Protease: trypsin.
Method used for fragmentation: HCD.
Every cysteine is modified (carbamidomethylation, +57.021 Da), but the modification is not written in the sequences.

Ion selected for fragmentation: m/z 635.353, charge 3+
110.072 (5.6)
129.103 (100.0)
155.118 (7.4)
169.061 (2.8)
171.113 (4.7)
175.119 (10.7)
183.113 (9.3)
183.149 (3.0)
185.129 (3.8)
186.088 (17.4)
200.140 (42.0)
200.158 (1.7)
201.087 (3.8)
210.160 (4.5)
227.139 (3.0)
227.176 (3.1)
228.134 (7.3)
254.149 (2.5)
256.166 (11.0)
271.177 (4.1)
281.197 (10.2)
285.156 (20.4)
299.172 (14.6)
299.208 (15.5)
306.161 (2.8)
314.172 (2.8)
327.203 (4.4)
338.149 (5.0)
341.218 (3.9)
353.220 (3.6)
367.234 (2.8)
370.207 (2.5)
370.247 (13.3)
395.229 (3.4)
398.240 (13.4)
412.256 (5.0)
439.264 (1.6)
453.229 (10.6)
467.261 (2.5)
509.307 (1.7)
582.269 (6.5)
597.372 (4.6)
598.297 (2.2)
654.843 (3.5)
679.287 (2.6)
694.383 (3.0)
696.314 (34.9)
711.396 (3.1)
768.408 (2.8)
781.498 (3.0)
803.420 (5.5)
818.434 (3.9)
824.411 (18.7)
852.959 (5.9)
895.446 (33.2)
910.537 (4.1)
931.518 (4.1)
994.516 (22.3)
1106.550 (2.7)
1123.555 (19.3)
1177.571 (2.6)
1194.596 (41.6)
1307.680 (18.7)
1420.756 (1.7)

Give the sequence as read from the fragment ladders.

Precursor record: m/z 635.353 | charge 3+ | neutral mass 1903.037 Da.

In the y series, reading runs from the C-terminus and begins at water plus a proton (19.018):
y1 175.119: +156.101 = R
y2 306.161: +131.042 = M
y3 453.229: +147.068 = F
y4 582.269: +129.040 = E
y5 696.314: +114.045 = N
y6 824.411: +128.097 = K
y7 895.446: +71.035 = A
y8 994.516: +99.070 = V
y9 1123.555: +129.039 = E
y10 1194.596: +71.041 = A
y11 1307.680: +113.084 = L/I
y12 1420.756: +113.076 = L/I
MH+ exceeds the last y ion by 483.29, corresponding to an open gap

b ladder from the N-terminus, baseline proton = 1.007:
b2 200.140: +199.133 = tentatively A + K, order unknown
b3 299.208: +99.068 = V
b4 370.247: +71.039 = A
b6 597.372: +227.125 = tentatively A + R, or L/I + N, or Q + V, order unknown
b8 781.498: +184.126 = tentatively A + L/I, order unknown
b9 910.537: +129.039 = E

Given the precursor mass, the b ion at 370.247 and the y ion at 1420.756 break bonds that are 114.05 apart: N

Putting the steps together: [199.133 Da]VANLLAEVAKNEFMR. This is not a full sequence. Read L as L or I.

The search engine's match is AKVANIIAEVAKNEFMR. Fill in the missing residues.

199.133 Da is AK, whose residues add up to 199.132.
Total: 1903.035 Da calculated, 1903.037 Da from the precursor.

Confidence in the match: 0.99
Peaks accounted for:
| m/z | ion |
|---|---|
| 175.119 | y1 |
| 306.161 | y2 |
| 453.229 | y3 |
| 582.269 | y4 |
| 696.314 | y5 |
| 824.411 | y6 |
| 895.446 | y7 |
| 994.516 | y8 |
| 1123.555 | y9 |
| 1194.596 | y10 |
| 1307.680 | y11 |
| 1420.756 | y12 |
| 803.420 | y14(2+) |
| 852.959 | y15(2+) |
| 200.140 | b2 |
| 299.208 | b3 |
| 370.247 | b4 |
| 597.372 | b6 |
| 781.498 | b8 |
| 910.537 | b9 |
| 679.287 | y5-NH3 |
| 1177.571 | y10-NH3 |
| 183.113 | b2-NH3 |
| 281.197 | b3-H2O |
| 353.220 | b4-NH3 |
| 467.261 | b5-NH3 |
| 171.113 | int. VA |
| 185.129 | int. IA |
| 186.088 | int. AN |
| 201.087 | int. AE |
| 227.176 | int. II |
| 228.134 | int. NI |
| 285.156 | int. VAN |
| 299.172 | int. ANI |
| 314.172 | int. IAE |
| 341.218 | int. NII |
| 398.240 | int. VANI |
| 412.256 | int. ANII |